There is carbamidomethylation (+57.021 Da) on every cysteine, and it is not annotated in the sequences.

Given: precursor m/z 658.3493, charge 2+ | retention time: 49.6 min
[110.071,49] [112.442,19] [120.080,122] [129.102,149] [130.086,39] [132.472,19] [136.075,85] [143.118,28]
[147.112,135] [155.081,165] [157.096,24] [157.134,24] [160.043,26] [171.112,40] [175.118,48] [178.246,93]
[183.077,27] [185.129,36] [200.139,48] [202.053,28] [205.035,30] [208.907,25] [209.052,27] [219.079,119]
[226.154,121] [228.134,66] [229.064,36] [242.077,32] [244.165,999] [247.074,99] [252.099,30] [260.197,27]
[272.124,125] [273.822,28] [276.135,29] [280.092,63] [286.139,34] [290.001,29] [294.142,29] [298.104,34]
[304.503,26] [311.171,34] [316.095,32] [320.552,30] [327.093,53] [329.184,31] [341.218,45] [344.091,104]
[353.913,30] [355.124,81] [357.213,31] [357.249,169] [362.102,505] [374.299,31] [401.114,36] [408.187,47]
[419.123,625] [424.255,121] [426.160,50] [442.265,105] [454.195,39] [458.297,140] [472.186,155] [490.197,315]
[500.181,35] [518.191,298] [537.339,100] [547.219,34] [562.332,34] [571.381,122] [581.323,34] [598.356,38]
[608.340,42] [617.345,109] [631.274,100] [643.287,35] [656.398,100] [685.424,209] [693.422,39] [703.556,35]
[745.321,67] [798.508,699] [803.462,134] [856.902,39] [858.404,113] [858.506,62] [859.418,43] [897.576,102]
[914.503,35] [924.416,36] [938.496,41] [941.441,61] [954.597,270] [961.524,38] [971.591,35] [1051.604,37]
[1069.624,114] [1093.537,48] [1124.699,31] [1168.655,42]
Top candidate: (fo)-MSDGVLNITLPK
Confidence: likely
Close rivals: MS(fo)DGVLNITLPK - long shot
The fragments leave the site open.
Neutral mass: 1314.684 Da
Peaks accounted for (best match): y2 at 244.17 | y7 at 798.51 | b4 at 419.12 | b3 at 362.10 | a5 at 490.20 | b5 at 518.19 | y9 at 954.60 | y6 at 685.42 | y3 at 357.25 | y1-H2O at 129.10 | y4 at 458.30 | y1 at 147.11 | internal DGV at 272.12 | y5 at 571.38 | y2-H2O at 226.15 | a2 at 219.08 | y10 at 1069.62 | b8 at 858.40 | internal LNIT at 442.27 | b3-H2O at 344.09 | y8 at 897.58 | b6 at 631.27 | b2 at 247.07 | b7 at 745.32 | internal LN at 228.13 | b9-H2O at 941.44 | internal LN-CO at 200.14 | internal LNI at 341.22 | y1-NH3 at 130.09 | y10-H2O at 1051.60 | b4-H2O at 401.11 | b2-H2O at 229.06 | b5-H2O at 500.18 | internal NIT-H2O at 311.17 | internal NIT at 329.18 | b1 at 160.04 | internal GV at 157.10

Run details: Taxonomy: Prevotella intermedia ATCC 25611 = DSM 20706. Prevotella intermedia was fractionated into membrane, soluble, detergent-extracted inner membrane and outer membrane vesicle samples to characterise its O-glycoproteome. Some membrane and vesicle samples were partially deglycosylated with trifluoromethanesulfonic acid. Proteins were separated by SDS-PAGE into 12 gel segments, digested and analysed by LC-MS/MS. The sample: strain: ATCC 25611. The protease here was trypsin. The spectra were recorded on Orbitrap Fusion Lumos.